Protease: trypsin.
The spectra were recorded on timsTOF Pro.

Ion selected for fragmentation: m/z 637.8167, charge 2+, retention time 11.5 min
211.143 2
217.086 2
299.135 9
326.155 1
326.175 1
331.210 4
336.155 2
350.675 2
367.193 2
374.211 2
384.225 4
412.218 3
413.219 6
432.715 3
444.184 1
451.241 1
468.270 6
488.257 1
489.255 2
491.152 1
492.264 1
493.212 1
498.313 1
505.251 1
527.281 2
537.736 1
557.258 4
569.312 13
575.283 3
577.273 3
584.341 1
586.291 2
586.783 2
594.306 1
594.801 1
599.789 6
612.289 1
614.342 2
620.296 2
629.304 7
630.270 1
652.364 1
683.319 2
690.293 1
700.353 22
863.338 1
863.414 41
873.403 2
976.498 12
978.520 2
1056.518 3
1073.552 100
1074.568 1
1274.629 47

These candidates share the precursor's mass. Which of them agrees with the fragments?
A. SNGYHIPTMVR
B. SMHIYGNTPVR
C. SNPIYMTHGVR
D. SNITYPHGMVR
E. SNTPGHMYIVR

The answer is C, SNPIYMTHGVR.

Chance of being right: 0.99
Labelled peaks: 211.143 is internal PI | 299.135 is b3+ | 331.210 is y3+ | 350.675 is y6++ | 384.225 is a4+ | 412.218 is b4+ | 451.241 is y4-NH3+ | 468.270 is y4+ | 569.312 is y5+ | 575.283 is b5+ | 594.306 is y10++ | 629.304 is p-NH3++ | 683.319 is y6-NH3+ | 700.353 is y6+ | 863.414 is y7+ | 976.498 is y8+ | 1056.518 is y9-NH3+ | 1073.552 is y9+ | 1274.629 is p+